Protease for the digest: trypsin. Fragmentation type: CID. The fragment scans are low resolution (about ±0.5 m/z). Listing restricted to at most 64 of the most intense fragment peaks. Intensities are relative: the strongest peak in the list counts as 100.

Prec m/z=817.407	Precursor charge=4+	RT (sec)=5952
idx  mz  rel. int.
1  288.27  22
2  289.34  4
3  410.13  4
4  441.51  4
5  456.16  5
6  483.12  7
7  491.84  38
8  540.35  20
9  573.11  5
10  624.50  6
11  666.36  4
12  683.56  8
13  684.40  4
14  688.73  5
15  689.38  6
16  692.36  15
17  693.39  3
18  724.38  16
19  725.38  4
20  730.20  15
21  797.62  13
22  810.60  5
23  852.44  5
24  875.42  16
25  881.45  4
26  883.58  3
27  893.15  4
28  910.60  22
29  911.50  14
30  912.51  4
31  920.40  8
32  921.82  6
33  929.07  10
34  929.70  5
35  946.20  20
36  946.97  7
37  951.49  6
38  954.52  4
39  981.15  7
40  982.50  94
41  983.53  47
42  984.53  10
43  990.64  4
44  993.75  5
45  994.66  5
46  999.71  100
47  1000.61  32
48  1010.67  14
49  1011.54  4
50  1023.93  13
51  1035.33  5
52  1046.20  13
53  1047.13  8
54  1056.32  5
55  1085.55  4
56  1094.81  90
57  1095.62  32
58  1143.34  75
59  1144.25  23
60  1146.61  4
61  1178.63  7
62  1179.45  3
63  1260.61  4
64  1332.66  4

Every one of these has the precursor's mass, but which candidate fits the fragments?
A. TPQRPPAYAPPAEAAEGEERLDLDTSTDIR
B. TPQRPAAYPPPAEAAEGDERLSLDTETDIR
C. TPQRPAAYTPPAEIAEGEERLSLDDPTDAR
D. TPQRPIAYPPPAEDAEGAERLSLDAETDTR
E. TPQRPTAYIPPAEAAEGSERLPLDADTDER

Chosen: A (TPQRPPAYAPPAEAAEGEERLDLDTSTDIR). Number of matched b and y ions: 30 for A, 23 for B, 5 for C, 10 for D and 8 for E.

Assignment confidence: near certain
Fragment annotation:
b9	982.50
y20++	1094.81
y21++	1143.34
b9 13C	983.53
b9++	491.84
y2	288.27
y16++	910.60
b10++	540.35
y17++	946.20
b14++ or y20-H2O+++	724.38
y6	692.36
y20+++	730.20
y18++	1010.67
y19++	1046.20
y28+++	1023.93
y26+++	929.07
y8	920.40
y22++	1178.63
b12++	624.50
y14++	810.60
y6 13C	693.39